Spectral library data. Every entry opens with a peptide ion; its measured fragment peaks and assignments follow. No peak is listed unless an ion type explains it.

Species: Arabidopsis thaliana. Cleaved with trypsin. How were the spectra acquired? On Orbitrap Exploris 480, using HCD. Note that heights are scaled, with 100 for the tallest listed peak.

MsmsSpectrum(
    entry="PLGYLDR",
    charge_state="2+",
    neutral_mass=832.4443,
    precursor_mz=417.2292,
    m_z=[136.076,158.093,175.120,183.150,193.098,211.145,221.093,268.166,273.120,290.147,334.177,386.205,403.232,549.267,566.295,605.306,606.290,623.317,719.375,736.401],
    rel_int=[3.2,2.4,25.5,60.1,1.8,9.9,2.7,4.0,3.9,2.4,3.9,4.1,5.8,1.1,6.6,1.0,2.8,100.0,2.0,67.0],
    ion=["imm. Y","y1-NH3+","y1+","a2+","int GY-CO","b2+","int GY","b3+","y2-NH3+","y2+","int LGY","y3-NH3+","y3+","y4-NH3+","y4+","y5-H2O+","y5-NH3+","y5+","y6-NH3+","y6+"]
)
Certainty: firm, 99%

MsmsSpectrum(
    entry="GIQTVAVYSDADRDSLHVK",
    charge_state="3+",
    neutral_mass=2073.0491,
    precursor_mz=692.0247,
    m_z=[129.103,130.087,136.076,143.118,147.113,171.113,173.129,201.124,212.104,230.114,237.136,246.182,272.161,299.172,382.209,383.190,383.240,400.220,481.278,520.780,583.358,621.808,703.341,752.874,779.886,788.393,837.927,854.485,879.439,888.452,943.476,943.973,952.483,1040.552,1242.611,1405.672,1575.781],
    rel_int=[10.4,5.9,10.1,100.0,11.5,31.9,6.3,6.8,21.1,12.5,5.9,18.2,8.2,19.5,26.8,10.8,11.5,12.0,14.6,10.8,7.8,11.4,43.6,35.8,4.3,98.2,31.6,6.9,6.8,44.6,8.5,16.0,17.0,5.5,10.3,13.8,4.4],
    ion=["y1-H2O+","y1-NH3+","imm. Y","a2+","y1+","b2+","int TV-CO","int TV","int QT-H2O","int QT","int HV","y2+","int TVA","b3+","b4-H2O+","b4-NH3+","y3+","b4+","b5-H2O+","y9++","y5+","y11++","y12++","y13++","y14-NH3++","y14++","y15++","y7+","y16-H2O++","y16++","y17-H2O++","y17-NH3++","y17++","y9+","y11+","y12+","y14+"]
)
Certainty: firm, 99%